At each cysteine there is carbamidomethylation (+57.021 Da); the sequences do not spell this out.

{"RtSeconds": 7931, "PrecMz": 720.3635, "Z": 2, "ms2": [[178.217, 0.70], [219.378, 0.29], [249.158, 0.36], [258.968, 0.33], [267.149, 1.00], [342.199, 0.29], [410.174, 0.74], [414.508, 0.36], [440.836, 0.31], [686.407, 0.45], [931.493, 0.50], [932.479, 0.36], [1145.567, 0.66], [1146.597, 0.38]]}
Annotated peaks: 267.149 -> a2 | 410.174 -> b3 | 686.407 -> y6 | 931.493 -> y8 | 1145.567 -> y10
Top hit: FFDVMNPSEILK (confidence 85%)
Calculated monoisotopic mass: 1438.7166 Da
Error: -2.9 ppm
Explained intensity: 50%
Bonds covered: 4 of 11
From protein: Scavenger receptor class B member 1 (SCARB1, Q8WTV0)
Taxon: Homo sapiens
Precursor neutral mass: 1438.712 Da
Order not shown by the fragments: M5-N6, P7-K12

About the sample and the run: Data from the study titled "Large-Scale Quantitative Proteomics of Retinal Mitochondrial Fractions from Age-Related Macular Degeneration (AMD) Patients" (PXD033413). Sample source (organism): Homo sapiens. Experimental condition: material: retinal pigment epithelium, organelle-enriched fraction; clinical group: no AMD (Minnesota Grading System stage 1). The protease used was trypsin. Instrument of acquisition: Orbitrap Fusion Lumos.